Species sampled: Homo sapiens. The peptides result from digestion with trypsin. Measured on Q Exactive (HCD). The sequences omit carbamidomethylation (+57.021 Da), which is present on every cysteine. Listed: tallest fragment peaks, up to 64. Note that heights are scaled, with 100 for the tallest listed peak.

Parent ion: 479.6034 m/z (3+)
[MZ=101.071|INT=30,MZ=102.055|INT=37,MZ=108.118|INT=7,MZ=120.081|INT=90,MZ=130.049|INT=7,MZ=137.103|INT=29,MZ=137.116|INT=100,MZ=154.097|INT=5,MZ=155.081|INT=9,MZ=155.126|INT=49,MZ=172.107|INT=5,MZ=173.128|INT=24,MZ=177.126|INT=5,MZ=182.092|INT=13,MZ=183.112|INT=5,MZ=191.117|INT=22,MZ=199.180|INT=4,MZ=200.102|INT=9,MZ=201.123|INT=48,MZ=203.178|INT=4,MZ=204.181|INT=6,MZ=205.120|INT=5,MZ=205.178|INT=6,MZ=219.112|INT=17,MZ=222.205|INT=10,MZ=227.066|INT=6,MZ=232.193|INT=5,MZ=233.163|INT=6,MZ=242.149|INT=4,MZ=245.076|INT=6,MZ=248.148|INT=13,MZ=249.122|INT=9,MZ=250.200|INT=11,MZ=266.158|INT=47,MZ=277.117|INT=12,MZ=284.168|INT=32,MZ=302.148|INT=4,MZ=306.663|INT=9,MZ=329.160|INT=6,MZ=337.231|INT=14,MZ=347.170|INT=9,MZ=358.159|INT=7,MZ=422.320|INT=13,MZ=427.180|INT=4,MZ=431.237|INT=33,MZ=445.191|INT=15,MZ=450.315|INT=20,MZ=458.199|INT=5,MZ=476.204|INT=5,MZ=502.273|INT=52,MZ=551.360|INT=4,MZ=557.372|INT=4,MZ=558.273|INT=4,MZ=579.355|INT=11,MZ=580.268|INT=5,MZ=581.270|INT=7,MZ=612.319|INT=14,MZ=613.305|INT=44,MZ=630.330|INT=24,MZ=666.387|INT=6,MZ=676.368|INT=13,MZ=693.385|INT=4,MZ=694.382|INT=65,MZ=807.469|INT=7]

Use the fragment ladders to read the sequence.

Precursor m/z = 479.6034, charge = 3+, neutral mass = 1435.788 Da.

y ions: C-terminus first, starting mass water plus a proton (19.018):
y1 155.126: +136.108 = K(+8.01)
y2 284.168: +129.042 = E
y3 431.237: +147.069 = F
y4 502.273: +71.036 = A
y5 630.330: +128.057 = Q
From the end of the y ladder to the whole peptide (MH+): 806.47 = a gap that this step does not resolve

b series read N-terminus first; origin at a proton (1.007):
b ion 250.200: +249.193 = a gap that this step does not resolve
b ion 337.231: +87.031 = S
b ion 450.315: +113.084 = L/I
b ion 579.355: +129.040 = E
b ion 694.382: +115.027 = D
b ion 807.469: +113.087 = L/I

Partial sequence: (249.193 Da)SLEDLQAFEK[+8.0142]. Mass does not tell L from I, so L stands for either.

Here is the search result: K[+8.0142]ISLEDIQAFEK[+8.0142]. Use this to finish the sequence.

Gap 249.193 -> K[+8.0142]I (249.193)
Its calculated mass is 1435.789 Da, and the precursor gives 1435.788.

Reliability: 99%
Ions assigned:
| m/z | ion |
|---|---|
| 155.126 | y1+ |
| 284.168 | y2+ |
| 431.237 | y3+ |
| 502.273 | y4+ |
| 630.330 | y5+ |
| 250.200 | b2+ |
| 337.231 | b3+ |
| 450.315 | b4+ |
| 579.355 | b5+ |
| 694.382 | b6+ |
| 807.469 | b7+ |
| 137.116 | y1-H2O+ |
| 266.158 | y2-H2O+ |
| 612.319 | y5-H2O+ |
| 613.305 | y5-NH3+ |
| 306.663 | y5-H2O++ |
| 676.368 | b6-H2O+ |
| 222.205 | a2+ |
| 422.320 | a4+ |
| 551.360 | a5+ |
| 666.387 | a6+ |
| 172.107 | int QA-CO |
| 173.128 | int IS-CO |
| 183.112 | int IS-H2O |
| 191.117 | int AF-CO |
| 200.102 | int QA |
| 201.123 | int IS |
| 219.112 | int AF |
| 227.066 | int ED-H2O |
| 242.149 | int IQ |
| 245.076 | int ED |
| 249.122 | int FE-CO |
| 277.117 | int FE |
| 347.170 | int QAF |
| 358.159 | int LED |
| 445.191 | int SLED |
| 101.071 | imm Q |
| 102.055 | imm E |
| 120.081 | imm F |